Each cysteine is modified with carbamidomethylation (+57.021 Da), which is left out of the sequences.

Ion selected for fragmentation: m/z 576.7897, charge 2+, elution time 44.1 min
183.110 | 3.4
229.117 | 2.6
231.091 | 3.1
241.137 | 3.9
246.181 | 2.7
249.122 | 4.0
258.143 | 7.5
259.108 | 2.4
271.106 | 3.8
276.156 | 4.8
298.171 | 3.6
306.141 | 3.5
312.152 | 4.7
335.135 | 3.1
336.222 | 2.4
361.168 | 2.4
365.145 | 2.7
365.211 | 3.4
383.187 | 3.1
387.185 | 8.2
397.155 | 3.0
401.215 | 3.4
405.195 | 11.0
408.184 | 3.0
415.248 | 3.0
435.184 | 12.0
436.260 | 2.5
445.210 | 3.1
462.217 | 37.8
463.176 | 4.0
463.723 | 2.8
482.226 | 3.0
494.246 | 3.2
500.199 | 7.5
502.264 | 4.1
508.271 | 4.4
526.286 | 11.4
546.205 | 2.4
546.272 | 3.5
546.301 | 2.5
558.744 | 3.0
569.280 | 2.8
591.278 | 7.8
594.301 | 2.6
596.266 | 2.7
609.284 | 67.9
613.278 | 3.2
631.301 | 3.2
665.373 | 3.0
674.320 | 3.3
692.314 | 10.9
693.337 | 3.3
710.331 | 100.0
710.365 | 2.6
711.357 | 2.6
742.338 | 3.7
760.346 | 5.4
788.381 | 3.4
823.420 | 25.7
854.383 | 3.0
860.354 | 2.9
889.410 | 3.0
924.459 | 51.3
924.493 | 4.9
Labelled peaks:
- b2, 229.117
- TF internal, 249.122
- y2-H2O, 258.143
- y2, 276.156
- TFG internal, 306.141
- b3-H2O, 312.152
- y3-H2O, 387.185
- y3, 405.195
- TFGE internal, 435.184
- y4, 462.217
- FGEE internal, 463.176
- b5-H2O, 526.286
- y5-H2O, 591.278
- y5, 609.284
- y6-H2O, 692.314
- y6, 710.331
- y7, 823.420
- y8, 924.459
Possible peptides:
1. EVTLTFGEEK, almost certain
Mods: none | Chemical formula: C51H81N11O19 | Error: -5.4 ppm | Intensity explained: 71% | Backbone bonds with an ion: 7 of 9 | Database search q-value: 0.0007 | Protein match: Sex hormone-binding globulin (shbg, A0A8C9ZC22)

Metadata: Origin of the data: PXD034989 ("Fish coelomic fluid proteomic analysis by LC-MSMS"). Proteolysis: trypsin. The data come from timsTOF Pro.